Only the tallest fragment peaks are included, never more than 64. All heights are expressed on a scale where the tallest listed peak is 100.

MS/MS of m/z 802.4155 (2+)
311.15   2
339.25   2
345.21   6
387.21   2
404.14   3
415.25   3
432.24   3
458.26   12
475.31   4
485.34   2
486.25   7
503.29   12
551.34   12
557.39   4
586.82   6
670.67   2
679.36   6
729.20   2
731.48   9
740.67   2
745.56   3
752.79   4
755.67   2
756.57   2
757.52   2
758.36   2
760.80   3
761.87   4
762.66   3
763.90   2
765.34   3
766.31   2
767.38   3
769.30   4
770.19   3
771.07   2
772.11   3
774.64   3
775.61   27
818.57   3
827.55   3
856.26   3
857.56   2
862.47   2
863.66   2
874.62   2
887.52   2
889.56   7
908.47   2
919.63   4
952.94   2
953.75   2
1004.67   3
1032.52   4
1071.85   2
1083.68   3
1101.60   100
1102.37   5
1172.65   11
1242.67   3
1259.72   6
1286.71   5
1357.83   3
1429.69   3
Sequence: VFANAPDSAC[Propionamide]VIGLR (medium)
Precursor neutral mass: 1602.816 Da
Peaks accounted for: 345.21 (y3+) | 415.25 (b4-NH3+) | 432.24 (b4+) | 458.26 (y4+) | 475.31 (a5+) | 485.34 (b5-H2O+) | 486.25 (b5-NH3+) | 503.29 (b5+) | 551.34 (y10++) | 557.39 (y5+) | 586.82 (y11++) | 679.36 (y13++) | 731.48 (y6+) | 889.56 (y8+) | 1004.67 (y9+) | 1083.68 (y10-H2O+) | 1101.60 (y10+) | 1172.65 (y11+) | 1242.67 (b12-NH3+) | 1259.72 (b12+) | 1286.71 (y12+) | 1357.83 (y13+) | 1429.69 (b14+)

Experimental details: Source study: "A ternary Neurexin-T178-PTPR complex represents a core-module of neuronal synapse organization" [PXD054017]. The study's record names Mus musculus and Rattus norvegicus. Sample details: material: brain membrane fraction; genotype: NRX3 knockout; treatment: affinity purification with anti-NRX3; method: Orbitrap Elite, CID top10. The digesting enzyme was trypsin. Acquired with CID fragmentation. Fragment masses are of low resolution, good to about 0.5 m/z.